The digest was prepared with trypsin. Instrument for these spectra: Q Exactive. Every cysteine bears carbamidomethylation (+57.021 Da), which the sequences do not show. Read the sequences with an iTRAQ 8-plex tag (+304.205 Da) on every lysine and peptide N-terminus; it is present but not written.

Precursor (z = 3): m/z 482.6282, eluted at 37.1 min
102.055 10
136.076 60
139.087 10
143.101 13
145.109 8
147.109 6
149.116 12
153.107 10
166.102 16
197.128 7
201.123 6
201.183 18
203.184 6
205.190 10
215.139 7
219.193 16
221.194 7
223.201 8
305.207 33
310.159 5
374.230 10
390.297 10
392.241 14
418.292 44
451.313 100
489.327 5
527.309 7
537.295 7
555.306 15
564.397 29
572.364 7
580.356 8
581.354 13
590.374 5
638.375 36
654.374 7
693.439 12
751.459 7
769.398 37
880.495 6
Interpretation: SYVDLLK
Certainty: good, 90%
Lower-ranked matches: none
Modified residues: only the fixed ones
Formula: C53[13C]14H112N14[15N]2O18
Monoisotopic mass: 1444.8751 Da
Bonds covered: 6 of 6
Order not fixed by the main ion series: none
Peak assignments:
mz,ion
136.076,imm. Y
392.241,b1
451.313,y1
527.309,a2
537.295,b2-H2O
555.306,b2
564.397,y2
654.374,b3
769.398,b4